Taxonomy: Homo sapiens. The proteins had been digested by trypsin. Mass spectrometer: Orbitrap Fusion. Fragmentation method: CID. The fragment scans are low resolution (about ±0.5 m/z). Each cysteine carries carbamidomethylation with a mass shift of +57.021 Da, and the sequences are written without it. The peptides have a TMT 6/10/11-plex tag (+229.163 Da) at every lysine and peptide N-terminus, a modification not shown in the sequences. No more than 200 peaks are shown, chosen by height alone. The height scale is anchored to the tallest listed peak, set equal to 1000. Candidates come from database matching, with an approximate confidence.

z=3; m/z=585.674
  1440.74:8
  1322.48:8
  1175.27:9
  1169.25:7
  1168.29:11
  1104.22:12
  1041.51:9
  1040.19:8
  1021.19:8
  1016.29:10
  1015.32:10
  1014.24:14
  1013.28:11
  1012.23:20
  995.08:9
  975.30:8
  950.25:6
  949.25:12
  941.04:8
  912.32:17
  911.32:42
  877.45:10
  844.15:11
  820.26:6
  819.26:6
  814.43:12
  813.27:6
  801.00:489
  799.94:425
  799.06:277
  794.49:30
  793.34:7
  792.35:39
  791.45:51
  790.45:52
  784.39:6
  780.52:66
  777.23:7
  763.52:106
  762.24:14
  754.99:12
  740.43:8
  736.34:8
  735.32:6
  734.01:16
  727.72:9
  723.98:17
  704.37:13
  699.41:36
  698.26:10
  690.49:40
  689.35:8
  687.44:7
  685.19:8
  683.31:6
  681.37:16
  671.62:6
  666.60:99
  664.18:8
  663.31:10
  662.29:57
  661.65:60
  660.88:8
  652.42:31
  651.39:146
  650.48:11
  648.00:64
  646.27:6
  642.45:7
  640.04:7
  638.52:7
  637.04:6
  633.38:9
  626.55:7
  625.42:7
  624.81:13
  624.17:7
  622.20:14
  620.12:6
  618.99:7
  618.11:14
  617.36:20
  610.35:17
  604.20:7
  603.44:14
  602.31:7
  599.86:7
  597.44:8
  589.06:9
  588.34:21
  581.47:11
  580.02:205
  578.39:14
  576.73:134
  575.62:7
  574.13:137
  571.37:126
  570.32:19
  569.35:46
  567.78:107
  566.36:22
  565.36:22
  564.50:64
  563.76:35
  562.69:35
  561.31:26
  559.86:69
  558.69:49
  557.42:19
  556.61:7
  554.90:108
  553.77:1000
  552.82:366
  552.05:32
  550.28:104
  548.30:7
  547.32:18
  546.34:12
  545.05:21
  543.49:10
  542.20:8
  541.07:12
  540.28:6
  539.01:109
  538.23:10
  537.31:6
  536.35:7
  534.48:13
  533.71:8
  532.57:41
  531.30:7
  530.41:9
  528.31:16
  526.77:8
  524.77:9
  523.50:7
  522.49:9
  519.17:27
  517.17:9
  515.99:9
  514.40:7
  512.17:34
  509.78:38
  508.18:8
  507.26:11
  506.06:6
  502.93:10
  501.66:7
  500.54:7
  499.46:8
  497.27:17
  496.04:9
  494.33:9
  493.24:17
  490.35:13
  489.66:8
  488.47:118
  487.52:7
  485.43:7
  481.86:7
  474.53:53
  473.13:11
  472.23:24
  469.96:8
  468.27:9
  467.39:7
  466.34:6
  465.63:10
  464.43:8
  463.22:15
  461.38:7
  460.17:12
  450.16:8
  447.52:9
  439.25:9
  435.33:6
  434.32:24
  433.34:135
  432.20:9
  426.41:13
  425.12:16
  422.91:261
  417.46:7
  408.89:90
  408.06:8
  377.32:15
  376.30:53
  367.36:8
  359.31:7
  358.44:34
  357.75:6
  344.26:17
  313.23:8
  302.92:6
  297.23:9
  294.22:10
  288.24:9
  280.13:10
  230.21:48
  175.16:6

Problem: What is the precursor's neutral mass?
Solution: Result 1754.000 Da; calc: (m/z − 1.00728) × 3.

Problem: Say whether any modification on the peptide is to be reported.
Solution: No, nothing to report.

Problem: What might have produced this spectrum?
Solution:
  KQEMEAFGK: 99%

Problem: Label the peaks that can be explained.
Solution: 552.82 [b5^2], 422.91 [b3^2], 651.39 [y4], 433.34 [y2], 488.47 [b4^2], 763.52 [y5-NH3], 780.52 [y5], 376.30 [y1], 911.32 [y6], 690.49 [b8^2], 652.42 [y4 iso1], 434.32 [y2 iso1], 588.34 [b6^2], 912.32 [y6 iso1], 377.32 [y1 iso1]

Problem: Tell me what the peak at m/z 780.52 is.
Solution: What appears at m/z 780.52 is y5, namely the last 5 residues (EAFGK), charge 1+.

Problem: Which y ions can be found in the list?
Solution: y1, y2, y4, y5 and y6.

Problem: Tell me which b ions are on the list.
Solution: b3, b4, b5, b6 and b8.